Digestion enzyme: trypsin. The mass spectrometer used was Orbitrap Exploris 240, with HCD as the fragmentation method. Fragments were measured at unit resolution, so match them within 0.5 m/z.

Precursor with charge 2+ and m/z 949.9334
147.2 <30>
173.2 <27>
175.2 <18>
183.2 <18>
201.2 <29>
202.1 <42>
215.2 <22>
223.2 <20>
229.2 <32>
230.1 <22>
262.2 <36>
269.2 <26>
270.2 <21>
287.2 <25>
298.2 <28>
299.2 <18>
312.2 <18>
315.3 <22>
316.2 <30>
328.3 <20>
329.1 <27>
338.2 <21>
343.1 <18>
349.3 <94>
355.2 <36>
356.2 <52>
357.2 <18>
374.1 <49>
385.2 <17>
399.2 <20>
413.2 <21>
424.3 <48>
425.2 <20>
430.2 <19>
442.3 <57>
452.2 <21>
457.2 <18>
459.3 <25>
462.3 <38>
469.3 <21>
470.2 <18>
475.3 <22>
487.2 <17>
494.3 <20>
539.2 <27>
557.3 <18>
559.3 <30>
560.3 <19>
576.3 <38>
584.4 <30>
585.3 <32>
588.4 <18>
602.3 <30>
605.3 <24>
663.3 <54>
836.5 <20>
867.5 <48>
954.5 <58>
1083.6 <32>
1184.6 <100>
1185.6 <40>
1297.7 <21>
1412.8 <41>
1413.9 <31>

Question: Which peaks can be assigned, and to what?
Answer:
- y1 +K, 147.2
- y2 +D, 262.2
- y3 +S, 349.3
- y4 +I, 462.3
- y5 +N, 576.3
- y6 +S, 663.3
- y8 +GF, 867.5
- y9 +S, 954.5
- y10 +E, 1083.6
- y11 +T, 1184.6
- y12 +I, 1297.7
- y13 +D, 1412.8
- b2 +GD, 173.2
- b3 +N, 287.2
- b4 +S, 374.1
- b5 +L, 487.2
- b6 +D, 602.3
- y5-17, 559.3
- b3-18, 269.2
- b4-18, 356.2
- b5-18, 469.3
- b6-18, 584.4
- b6-17, 585.3
- a5, 459.3
- y11 M+1, 1185.6
- y13 M+1, 1413.9

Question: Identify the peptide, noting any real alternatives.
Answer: GDNSLDITESGFSNISDK (near certain, 99%)

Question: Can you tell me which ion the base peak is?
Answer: The annotation at m/z 1184.6 is y11, which stands for the last 11 residues (TESGFSNISDK), charge 1+.

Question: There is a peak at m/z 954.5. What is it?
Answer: m/z 954.5: y9, the last 9 residues (SGFSNISDK), charge 1+.

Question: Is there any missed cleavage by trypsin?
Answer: Zero.